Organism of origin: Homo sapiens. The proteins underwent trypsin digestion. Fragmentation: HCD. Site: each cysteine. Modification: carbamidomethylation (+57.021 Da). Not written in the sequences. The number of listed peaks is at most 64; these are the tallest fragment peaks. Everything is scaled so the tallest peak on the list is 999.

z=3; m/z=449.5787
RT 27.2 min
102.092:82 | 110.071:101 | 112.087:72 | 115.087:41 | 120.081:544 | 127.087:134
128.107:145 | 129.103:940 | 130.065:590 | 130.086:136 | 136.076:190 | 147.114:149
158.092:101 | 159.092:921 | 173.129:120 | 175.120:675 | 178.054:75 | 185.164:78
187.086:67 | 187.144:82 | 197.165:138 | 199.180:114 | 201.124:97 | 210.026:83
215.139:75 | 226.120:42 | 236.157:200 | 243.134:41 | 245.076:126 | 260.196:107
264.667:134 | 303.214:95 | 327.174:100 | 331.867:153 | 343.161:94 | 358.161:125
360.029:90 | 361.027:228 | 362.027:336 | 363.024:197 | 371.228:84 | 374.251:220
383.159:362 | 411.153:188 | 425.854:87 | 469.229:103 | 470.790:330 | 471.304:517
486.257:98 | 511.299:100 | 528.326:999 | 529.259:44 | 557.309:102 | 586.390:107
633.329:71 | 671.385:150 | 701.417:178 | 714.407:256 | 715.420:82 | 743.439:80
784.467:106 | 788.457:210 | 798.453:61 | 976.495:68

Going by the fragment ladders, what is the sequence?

Precursor (3+) at m/z 449.5787: neutral mass 1345.714 Da.

Beginning at water plus a proton (19.018), read the y ions from the C-terminus:
y1 175.120: +156.102 = R
y2 303.214: +128.094 = K
y3 374.251: +71.037 = A
y4 471.304: +97.053 = P
y5 528.326: +57.022 = G
y6 714.407: +186.081 = W
y8 976.495: +262.088 = a gap that fits D + F, or M + M (order open)
From the end of the y ladder to the whole peptide (MH+): 370.23 = an unread stretch

Reading from the N-terminal end, the b series starts at a proton (1.007):
b 371.228: +370.221 = an unread stretch
b 486.257: +115.029 = D
b 633.329: +147.072 = F

The steps fix {370.221}DFWGPAKR, where a mass stands for residues that they leave open.

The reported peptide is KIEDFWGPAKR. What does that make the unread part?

Gap 370.221 -> KIE (370.222)
Its calculated mass is 1345.714 Da, and the precursor gives 1345.714.

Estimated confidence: 99%
Peak labels:
- 175.12: y1
- 303.21: y2
- 374.25: y3
- 471.30: y4
- 236.16: y4^2
- 528.33: y5
- 264.67: y5^2
- 714.41: y6
- 976.50: y8
- 371.23: b3
- 486.26: b4
- 633.33: b5
- 158.09: y1-NH3
- 511.30: y5-NH3
- 469.23: b4-NH3
- 215.14: internal IE-CO
- 226.12: internal GPA
- 243.13: internal IE
- 245.08: internal ED
- 358.16: internal IED
- 112.09: imm. R-NH3
- 120.08: imm. F
- 159.09: imm. W